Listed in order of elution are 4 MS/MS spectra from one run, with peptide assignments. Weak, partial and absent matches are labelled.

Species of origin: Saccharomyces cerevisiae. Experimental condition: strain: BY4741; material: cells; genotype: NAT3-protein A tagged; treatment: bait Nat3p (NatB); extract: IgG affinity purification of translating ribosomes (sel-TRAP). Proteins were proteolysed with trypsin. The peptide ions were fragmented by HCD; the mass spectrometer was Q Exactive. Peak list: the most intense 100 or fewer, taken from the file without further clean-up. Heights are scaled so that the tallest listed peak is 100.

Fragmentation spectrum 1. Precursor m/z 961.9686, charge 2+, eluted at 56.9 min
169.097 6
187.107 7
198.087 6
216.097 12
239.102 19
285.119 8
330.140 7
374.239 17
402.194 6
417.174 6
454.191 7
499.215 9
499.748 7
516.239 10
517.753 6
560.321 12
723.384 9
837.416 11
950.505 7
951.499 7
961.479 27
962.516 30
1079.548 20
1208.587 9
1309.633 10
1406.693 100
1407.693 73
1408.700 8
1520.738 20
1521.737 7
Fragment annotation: y11 (1406.69), y11 13C (1407.69), y12 (1520.74), y8 (1079.55), y3 (374.24), int NT (216.10), y4 (560.32), y6 (837.42), b5 (516.24), y10 (1309.63), y5 (723.38), b5-NH3 (499.22), y9 (1208.59), y11 13C2 (1408.70), y7 (950.51), b2 (187.11), y12 13C (1521.74), int NTN (330.14), int SNTN (417.17), int NT-H2O (198.09), b4 (402.19), b2-H2O (169.10)
Best match: VSNTNPTEELNYWNIK via the M+1 peak
Conf.: very high, 99%
Competing matches: nothing close

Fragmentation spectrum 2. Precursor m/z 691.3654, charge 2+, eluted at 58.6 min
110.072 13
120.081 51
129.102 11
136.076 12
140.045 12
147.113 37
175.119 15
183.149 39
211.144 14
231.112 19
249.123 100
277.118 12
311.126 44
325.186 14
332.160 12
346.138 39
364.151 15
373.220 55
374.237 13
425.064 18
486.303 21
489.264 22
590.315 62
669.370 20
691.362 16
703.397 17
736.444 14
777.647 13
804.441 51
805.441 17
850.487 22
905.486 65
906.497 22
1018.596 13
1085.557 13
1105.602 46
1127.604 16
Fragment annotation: a2 (249.12), y8 (905.49), y5 (590.32), y7 (804.44), immonium F (120.08), y10 (1105.60), b3-H2O (346.14), y1 (147.11), y4 (489.26), y8 13C (906.50), y7 13C (805.44), y6 (703.40), p(2+) (691.36), b3 (364.15), y9 (1018.60), y3 (374.24), b2 (277.12), y1-H2O (129.10)
Best match: EFSLTTLTN[Deamidated]NIK
Conf.: high, 95%
Competing matches: nothing close

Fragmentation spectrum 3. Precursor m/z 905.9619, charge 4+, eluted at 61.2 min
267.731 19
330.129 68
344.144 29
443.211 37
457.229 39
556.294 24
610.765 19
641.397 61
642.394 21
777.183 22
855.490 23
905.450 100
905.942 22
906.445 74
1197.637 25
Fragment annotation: b3 (330.13), y6 (641.40), int DDLI (457.23), b4 (443.21), int DDL (344.14), y11 (1197.64), b5 (556.29), y8 (855.49)
Best match: VDDLIPLASRPQEEASATNNNSVNEVVDPAVLNK via the M+2 peak
Conf.: low, 45%
Competing matches: VDDLIPLASRPQEEASATNNN[Deamidated]SVNEVVDPAVLNK via the M+1 peak, very low, 5%; VDDLIPLASRPQEEASATNN[Deamidated]NSVNEVVDPAVLNK via the M+1 peak, very low, 5%; VDDLIPLASRPQEEASATN[Deamidated]NNSVNEVVDPAVLNK via the M+1 peak, very low, 5%
The extra dalton could be deamidation or an isotope peak.

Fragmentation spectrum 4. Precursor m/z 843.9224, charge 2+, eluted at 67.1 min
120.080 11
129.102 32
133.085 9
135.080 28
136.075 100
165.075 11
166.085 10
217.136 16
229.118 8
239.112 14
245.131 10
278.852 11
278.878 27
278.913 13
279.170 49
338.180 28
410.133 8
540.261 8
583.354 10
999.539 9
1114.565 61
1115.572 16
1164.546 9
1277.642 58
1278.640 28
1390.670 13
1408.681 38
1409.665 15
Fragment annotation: immonium Y (136.08), b10 (1114.57), b11 (1277.64), y2 (279.17), b12 (1408.68), b11 13C (1278.64), int MI-CO (217.14), b10 13C (1115.57), b12-H2O (1390.67), immonium F (120.08), b5 (583.35), int MI (245.13), y1 (166.09), b9 (999.54), int LD (229.12)
Best match: IKNVQTDSLDYMIF
Conf.: high, 90%
Competing matches: nothing close